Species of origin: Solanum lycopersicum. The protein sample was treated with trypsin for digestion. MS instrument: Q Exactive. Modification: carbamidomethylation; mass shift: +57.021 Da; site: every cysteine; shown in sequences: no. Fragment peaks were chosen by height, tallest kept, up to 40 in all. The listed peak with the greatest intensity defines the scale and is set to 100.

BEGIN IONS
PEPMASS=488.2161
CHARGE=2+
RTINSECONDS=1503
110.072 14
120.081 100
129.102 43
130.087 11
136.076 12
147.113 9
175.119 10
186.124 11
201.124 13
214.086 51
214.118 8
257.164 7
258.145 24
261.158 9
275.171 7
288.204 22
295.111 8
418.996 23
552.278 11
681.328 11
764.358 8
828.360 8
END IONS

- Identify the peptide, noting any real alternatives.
  FM[+15.9949]EYQNK, near certain, 99%

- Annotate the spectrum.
  - immonium F, 120.081
- y1-H2O, 129.102
- immonium Y, 136.076
- y5, 681.328
- y1-NH3, 130.087
- y4, 552.278
- y1, 147.113
- y2, 261.158
- y6, 828.360
- b2, 295.111
- y6-CH4SO, 764.358

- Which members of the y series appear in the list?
  y1, y2, y4, y5 and y6.